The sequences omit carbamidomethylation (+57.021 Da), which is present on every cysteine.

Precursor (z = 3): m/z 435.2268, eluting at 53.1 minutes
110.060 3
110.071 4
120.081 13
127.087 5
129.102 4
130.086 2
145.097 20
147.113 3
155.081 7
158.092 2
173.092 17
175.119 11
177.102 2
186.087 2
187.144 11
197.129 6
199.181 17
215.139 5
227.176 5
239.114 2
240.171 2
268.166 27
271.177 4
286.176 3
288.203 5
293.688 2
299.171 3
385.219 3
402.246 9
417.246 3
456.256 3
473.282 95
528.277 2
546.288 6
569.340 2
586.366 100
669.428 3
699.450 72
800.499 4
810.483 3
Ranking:
  THTTLGFEELR (good)
Modifications: none; Elemental formula: C57H90N16O19; Monoisotopic mass: 1302.6568 Da; Intensity explained: 11%; Bond coverage: 5 of 10; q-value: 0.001; Stretches of unproven order: T1-H2, T3-F7
Interpreted peaks: 120.081 F immonium | 175.119 y1 | 546.288 y4 | 288.203 y2 | 271.177 y2-NH3 | 110.071 H immonium | 417.246 y3 | 239.114 b2 | 528.277 y4-H2O | 158.092 y1-NH3

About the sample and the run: Digestion: trypsin. MS/MS on Orbitrap Exploris 480, fragmentation by HCD.